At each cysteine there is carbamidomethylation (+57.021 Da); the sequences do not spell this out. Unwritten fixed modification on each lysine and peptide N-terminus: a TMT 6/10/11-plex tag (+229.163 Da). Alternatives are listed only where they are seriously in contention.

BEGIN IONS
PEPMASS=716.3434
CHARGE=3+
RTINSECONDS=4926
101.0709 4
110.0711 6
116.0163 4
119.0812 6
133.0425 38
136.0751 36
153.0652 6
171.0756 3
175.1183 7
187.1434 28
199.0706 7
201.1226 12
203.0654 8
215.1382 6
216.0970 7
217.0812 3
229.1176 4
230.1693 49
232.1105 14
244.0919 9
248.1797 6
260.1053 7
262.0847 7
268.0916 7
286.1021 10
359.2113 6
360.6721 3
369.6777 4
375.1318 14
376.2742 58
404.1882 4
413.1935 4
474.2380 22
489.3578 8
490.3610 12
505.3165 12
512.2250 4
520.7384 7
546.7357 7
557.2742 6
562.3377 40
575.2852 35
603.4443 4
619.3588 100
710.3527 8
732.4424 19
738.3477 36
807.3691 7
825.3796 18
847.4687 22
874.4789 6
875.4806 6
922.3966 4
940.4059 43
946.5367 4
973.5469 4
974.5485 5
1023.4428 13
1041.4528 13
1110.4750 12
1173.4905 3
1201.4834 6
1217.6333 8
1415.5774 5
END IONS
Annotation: 376.2742 (y1), 505.3165 (y2), 562.3377 (y3), 619.3588 (y4), 732.4424 (y5), 847.4687 (y6), 946.5367 (y7), 359.2113 (b1), 474.2380 (b2), 575.2852 (b3), 738.3477 (b4), 825.3796 (b5), 940.4059 (b6), 1041.4528 (b7), 1201.4834 (b8), 1415.5774 (b10), 557.2742 (b3-H2O), 807.3691 (b5-H2O), 922.3966 (b6-H2O), 1023.4428 (b7-H2O), 710.3527 (a4), 1173.4905 (a8), 199.0706 (int DT-H2O), 201.1226 (int DL-CO), 203.0654 (int SD), 217.0812 (int DT), 229.1176 (int DL), 232.1105 (int CV-CO), 244.0919 (int GGE), 260.1053 (int CV), 262.0847 (int TC), 375.1318 (int CVD), 133.0425 (imm. C(cam)), 136.0751 (imm. Y), 230.1693 (tag ion)
Suggested sequence: EDTYSDTCVDLGGEK, very strong, 99%
Modified residues: only the fixed ones
Formula: C84[13C]8H145N19[15N]2O35S
Theoretical neutral mass: 2146.0142 Da
Error: -2.7 ppm
Explained intensity: 78%
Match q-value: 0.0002
Protein match: Nuclear pore complex protein Nup133 (Nup133, Q8R0G9)
Measured neutral mass: 2146.008 Da
Stretches of unproven order: none

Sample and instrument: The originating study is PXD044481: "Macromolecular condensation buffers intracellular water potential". The sample material stems from Mus musculus. Digestion was done with trypsin. MS2 spectra: HCD, acquired on Q Exactive.